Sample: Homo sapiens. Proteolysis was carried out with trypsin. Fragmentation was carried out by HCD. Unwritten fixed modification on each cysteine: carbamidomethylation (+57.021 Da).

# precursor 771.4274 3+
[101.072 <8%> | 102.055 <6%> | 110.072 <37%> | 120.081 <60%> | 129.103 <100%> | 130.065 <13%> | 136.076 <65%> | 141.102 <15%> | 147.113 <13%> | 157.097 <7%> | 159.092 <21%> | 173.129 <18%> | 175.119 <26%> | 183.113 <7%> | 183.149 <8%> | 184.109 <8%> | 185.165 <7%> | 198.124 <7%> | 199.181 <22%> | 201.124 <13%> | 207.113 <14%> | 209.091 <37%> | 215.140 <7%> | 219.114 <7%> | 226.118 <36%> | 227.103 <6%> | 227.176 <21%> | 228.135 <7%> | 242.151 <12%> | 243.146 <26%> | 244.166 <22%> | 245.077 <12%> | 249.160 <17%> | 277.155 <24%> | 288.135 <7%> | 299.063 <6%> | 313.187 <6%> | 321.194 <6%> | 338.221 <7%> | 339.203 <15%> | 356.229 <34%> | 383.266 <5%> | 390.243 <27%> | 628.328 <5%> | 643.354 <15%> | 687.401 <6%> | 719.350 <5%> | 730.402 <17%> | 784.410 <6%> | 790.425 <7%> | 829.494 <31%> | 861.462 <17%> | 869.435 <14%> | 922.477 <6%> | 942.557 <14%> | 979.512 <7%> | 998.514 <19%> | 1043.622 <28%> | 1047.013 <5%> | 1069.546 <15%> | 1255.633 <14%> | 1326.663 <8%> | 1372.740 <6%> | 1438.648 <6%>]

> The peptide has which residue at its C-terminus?
K = lysine.

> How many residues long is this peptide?
It has 19 residues.

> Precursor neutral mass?
By the relation M = (m/z − 1.00728) × 3, M is 2311.260 Da.

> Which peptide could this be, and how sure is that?
NKILYLIQAWAHAFRNEPK, 99%

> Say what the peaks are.
129.103  y1-18
136.076  Imm-Y
120.081  Imm-F
209.091  internal EP-18
110.072  Imm-H
226.118  b2-17
356.229  b3
243.146  b2
277.155  internal LY
199.181  internal IL-28
244.166  y2
227.176  internal IL
159.092  Imm-W
998.514  y8
249.160  internal LY-28
861.462  y7
339.203  b3-17
1069.546  y9
643.354  y5
1255.633  y10
147.113  y1
242.151  internal IQ
101.072  Imm-Q
1326.663  y11
338.221  b3-18
790.425  y6
219.114  internal AF
922.477  y15^2
102.055  Imm-E
784.410  y13^2
227.103  internal EP
313.187  internal IQA
719.350  y12-17^2
628.328  y10^2

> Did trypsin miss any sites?
2 (after K2 and R15).